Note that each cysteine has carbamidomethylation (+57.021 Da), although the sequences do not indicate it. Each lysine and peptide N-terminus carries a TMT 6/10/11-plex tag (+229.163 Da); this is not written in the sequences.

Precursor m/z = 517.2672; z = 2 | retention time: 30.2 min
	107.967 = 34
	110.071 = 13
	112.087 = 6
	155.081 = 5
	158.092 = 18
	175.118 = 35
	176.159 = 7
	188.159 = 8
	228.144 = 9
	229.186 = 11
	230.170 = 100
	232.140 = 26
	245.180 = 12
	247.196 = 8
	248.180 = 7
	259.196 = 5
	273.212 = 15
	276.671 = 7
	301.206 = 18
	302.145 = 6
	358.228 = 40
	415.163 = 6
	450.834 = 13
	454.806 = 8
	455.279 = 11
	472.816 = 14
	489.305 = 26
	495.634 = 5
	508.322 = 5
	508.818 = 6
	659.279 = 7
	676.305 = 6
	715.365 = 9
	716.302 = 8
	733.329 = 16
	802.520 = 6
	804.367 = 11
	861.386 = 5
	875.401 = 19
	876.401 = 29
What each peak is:
175.12,y1+ +R
676.31,y6+
733.33,y7+ +G
301.21,b1+ +A
358.23,b2+ +G
455.28,b3+ +P
715.37,b5+ +P[+15.9949]M[+15.9949]
158.09,y1-NH3+
302.15,y3-NH3+
659.28,y6-NH3+
716.30,y7-NH3+
273.21,a1+
415.16,int. GPP[+15.9949]M[+15.9949]
112.09,Imm-R-NH3
230.17,tag ion
Matches:
  AGPP[+15.9949]M[+15.9949]GSR | 80%
  AGP[+15.9949]PM[+15.9949]GSR | 5%
The site of the modification is ambiguous.

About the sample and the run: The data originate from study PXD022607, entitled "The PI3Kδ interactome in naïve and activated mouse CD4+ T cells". Taxonomy: Mus musculus. Experimental condition: material: CD4+ T cell blasts; extract: streptavidin affinity purification; mixed: p110δ-AviTag vs control pull-down, unstimulated vs TCR-stimulated. Protease: trypsin. MS instrument: Q Exactive Plus | fragmentation: HCD.